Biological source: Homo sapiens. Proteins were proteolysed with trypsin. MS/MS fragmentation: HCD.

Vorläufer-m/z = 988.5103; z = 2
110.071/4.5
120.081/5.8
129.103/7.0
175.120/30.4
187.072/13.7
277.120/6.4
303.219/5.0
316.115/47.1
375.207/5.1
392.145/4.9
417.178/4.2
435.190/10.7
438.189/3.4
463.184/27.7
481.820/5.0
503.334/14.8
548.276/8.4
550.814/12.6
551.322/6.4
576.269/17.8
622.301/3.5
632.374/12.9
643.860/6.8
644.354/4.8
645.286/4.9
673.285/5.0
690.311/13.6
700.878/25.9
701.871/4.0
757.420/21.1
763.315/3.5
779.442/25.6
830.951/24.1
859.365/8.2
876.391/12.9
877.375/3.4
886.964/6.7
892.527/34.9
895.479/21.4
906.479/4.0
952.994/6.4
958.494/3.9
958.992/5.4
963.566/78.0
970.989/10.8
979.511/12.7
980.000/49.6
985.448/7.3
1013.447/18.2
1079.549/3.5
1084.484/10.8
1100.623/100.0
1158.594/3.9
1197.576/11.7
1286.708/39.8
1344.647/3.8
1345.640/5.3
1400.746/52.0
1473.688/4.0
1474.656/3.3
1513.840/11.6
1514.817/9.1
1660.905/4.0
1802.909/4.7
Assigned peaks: 110.07 is H immonium, 120.08 is F immonium, 175.12 is y1, 187.07 is b2, 277.12 is internal EF, 303.22 is y2, 316.12 is b3, 375.21 is internal FLN, 392.15 is internal DEF, 435.19 is a4, 438.19 is internal NWH, 463.18 is b4, 503.33 is y4, 548.28 is a5, 550.81 is y9(2+), 576.27 is b5, 632.37 is y5, 643.86 is y10(2+), 673.29 is b6-17, 690.31 is b6, 700.88 is y11(2+), 757.42 is y12(2+), 779.44 is y6, 830.95 is y13(2+), 859.37 is b7-17, 876.39 is b7, 886.96 is y14-17(2+), 892.53 is y7, 895.48 is y14(2+), 952.99 is y15(2+), 963.57 is y8, 979.51 is parent-18(2+), 980.00 is parent-17(2+), 1013.45 is b8, 1084.48 is b9, 1100.62 is y9, 1197.58 is b10, 1286.71 is y10, 1344.65 is b11, 1345.64 is b11 13C, 1400.75 is y11, 1473.69 is b12, 1513.84 is y12, 1660.91 is y13
Plausible peptides:
* ADEFLNWHALFESIKR	very high, 99%
Molecular formula: C92H134N24O25
Share of listed intensity explained: 89%
Backbone bonds with an ion: 14 of 15
Protein: Keratinocyte differentiation-associated protein (KRTDAP, P60985)
Residues: 60-75
Taxon: Homo sapiens
Precursor neutral mass: 1975.006 Da